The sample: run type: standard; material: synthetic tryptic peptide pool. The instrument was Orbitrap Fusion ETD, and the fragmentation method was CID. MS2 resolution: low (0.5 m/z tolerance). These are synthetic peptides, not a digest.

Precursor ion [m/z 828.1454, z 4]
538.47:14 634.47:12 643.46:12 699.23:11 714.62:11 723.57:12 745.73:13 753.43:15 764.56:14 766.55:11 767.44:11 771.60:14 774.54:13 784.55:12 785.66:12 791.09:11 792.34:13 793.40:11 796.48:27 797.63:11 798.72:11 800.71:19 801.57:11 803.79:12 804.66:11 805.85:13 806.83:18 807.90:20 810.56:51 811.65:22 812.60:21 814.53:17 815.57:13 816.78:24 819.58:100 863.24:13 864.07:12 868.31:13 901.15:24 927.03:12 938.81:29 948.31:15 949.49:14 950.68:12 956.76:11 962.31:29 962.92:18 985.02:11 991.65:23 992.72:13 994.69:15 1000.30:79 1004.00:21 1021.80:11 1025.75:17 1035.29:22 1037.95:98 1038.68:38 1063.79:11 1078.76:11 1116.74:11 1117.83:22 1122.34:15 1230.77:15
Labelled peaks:
mz,ion
1037.95,y27+++
991.65,y16++
723.57,b7
1078.76,y18++
Candidate: AQILALLKSESSSSC[+57.0215]EELNSEM[+15.9949]TEHFPQK
Assignment confidence: high
Elemental formula: C139H225N37O52S2; Theoretical neutral mass: 3308.5541 Da; Precursor error: -0.5 ppm; Matched intensity: 11%; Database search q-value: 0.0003; Neutral mass: 3308.552 Da; Order not fixed by the main ion series: A1-Q2, I3-L7, K8-S11, S14-K29